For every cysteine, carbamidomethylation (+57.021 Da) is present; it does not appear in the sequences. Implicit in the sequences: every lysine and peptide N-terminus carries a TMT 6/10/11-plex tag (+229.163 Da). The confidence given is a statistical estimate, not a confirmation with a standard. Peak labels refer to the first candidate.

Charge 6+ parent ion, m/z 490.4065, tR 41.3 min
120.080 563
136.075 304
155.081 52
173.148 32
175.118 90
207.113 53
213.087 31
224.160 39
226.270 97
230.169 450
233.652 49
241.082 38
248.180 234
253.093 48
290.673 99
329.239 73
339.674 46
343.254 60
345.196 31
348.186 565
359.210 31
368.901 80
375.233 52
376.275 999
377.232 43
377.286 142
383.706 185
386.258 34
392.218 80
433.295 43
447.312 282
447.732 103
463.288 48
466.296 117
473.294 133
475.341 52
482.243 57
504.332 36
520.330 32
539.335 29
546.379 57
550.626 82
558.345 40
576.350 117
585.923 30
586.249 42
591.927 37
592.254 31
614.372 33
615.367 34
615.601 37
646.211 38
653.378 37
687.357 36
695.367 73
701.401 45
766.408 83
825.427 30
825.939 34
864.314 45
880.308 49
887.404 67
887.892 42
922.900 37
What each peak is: {"376.275": "y1 +K", "447.312": "y2 +A", "224.160": "y2^2", "576.350": "y3 +E", "329.239": "b1 +V", "466.296": "b2 +H", "233.652": "b2^2", "290.673": "b3^2 +N", "695.367": "b4 +D", "348.186": "b4^2", "766.408": "b5 +A", "383.706": "b5^2", "447.732": "b6^2 +Q", "591.927": "b13^3", "922.900": "b14^2 +A", "615.601": "b14^3", "558.345": "y3-H2O", "339.674": "b4-NH3^2", "482.243": "b7-H2O^2", "253.093": "int(DH)", "120.080": "imm F", "136.075": "imm Y", "230.169": "tag ion"}
Call: VHNDAQSFDYDHDAFLGAEEAK
Match confidence: near certain
Close rivals: n/a
PTMs: only the fixed ones | Formula: C124[13C]8H191N31[15N]2O43 | Monoisotopic mass: 2936.3983 Da | Share of listed intensity explained: 66% | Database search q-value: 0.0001 | Protein match: Calumenin (CALU, O43852) | Organism: Homo sapiens | Measured neutral mass: 2936.395 Da

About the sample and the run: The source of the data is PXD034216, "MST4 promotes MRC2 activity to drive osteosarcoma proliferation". The sample material stems from Homo sapiens. The study examines how the kinase MST4 drives osteosarcoma cell proliferation. SaOS-2 osteosarcoma cells overexpressing MST4 were compared with empty-vector control cells (three dish replicates each) by TMT-labelled quantitative proteomics, with follow-up PRM validation and siRNA knockdown of candidate proteins. Experimental condition: strain: SaOS-2; material: osteosarcoma cells; tmt mix: MST4 overexpression and empty vector control, three replicates each. The peptides result from digestion with trypsin. Run on Orbitrap Fusion, fragmented with HCD.